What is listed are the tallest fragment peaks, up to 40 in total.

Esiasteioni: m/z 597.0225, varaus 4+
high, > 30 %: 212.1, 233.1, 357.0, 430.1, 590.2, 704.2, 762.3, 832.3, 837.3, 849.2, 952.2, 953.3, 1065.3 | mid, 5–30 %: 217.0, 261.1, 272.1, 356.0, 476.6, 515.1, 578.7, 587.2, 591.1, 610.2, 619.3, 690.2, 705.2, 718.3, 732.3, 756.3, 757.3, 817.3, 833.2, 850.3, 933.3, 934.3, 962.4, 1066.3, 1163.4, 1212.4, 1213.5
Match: FLDGMRDDFDPNLSDEENKK
Est. probability: 0.90
Molecular formula: C101H153N27O38S; Precursor mass error: +0.8 ppm; Intensity explained: 37%; Backbone bonds with an ion: 9 of 19; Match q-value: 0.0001; Taxon: Trichodesmium erythraeum; Measured neutral mass: 2384.061 Da
Interpreted peaks: 762.3 y6 | 849.2 y7 +S | 962.4 y8 +L | 587.2 y10^2+ +PN | 430.1 y11^3+ +D | 718.3 y12^2+ +F | 261.1 b2 +FL | 217.0 b4^2+ +DG | 1212.4 b10 | 934.3 b16^2+ | 832.3 y7-NH3 | 817.3 b7-H2O | 933.3 b8-NH3 | 233.1 a2 | 850.3 y7 13C

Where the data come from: The sample was taken from Trichodesmium erythraeum IMS101. Sample conditions: strain: IMS101. Proteolytic enzyme: trypsin. Instrument used: Orbitrap Fusion. MS2 resolution: low (0.5 m/z tolerance).